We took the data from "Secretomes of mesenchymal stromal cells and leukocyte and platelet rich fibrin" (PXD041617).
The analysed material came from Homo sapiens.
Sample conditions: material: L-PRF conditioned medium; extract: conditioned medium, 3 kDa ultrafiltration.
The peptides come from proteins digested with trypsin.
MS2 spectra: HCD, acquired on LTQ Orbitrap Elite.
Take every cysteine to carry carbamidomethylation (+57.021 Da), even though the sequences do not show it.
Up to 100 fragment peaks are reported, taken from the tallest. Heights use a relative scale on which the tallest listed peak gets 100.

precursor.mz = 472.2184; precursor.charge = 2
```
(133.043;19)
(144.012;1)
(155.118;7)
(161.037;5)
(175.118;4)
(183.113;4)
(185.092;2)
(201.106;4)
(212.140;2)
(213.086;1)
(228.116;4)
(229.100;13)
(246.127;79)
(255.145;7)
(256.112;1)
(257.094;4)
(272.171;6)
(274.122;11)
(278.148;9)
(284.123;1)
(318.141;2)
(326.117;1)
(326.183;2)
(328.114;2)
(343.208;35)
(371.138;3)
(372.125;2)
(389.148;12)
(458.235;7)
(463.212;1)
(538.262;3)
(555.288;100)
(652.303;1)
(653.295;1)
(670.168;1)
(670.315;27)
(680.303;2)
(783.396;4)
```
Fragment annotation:
* 175.118 = y1 +R
* 272.171 = y2 +P
* 343.208 = y3 +A
* 458.235 = y4 +D
* 555.288 = y5 +P
* 278.148 = y5^2
* 670.315 = y6 +D
* 783.396 = y7 +L
* 274.122 = b2 +CL
* 389.148 = b3 +D
* 255.145 = y2-17
* 326.183 = y3-17
* 538.262 = y5-17
* 652.303 = y6-18
* 653.295 = y6-17
* 256.112 = b2-18
* 371.138 = b3-18
* 133.043 = a1
* 246.127 = a2
* 463.212 = p-18^2
* 185.092 = int(DP-28)
* 213.086 = int(DP)
* 284.123 = int(PDA)
* 328.114 = int(DPD)
Rank 1: CLDPDAPR
Reliability: firm
Lower-ranked matches: none
Backbone bonds with an ion: 7 of 7; From protein: Platelet basic protein (PPBP, P02775); Residues: 105-112; Species: Homo sapiens; Measured neutral mass: 942.422 Da; Residues the ladder does not order: none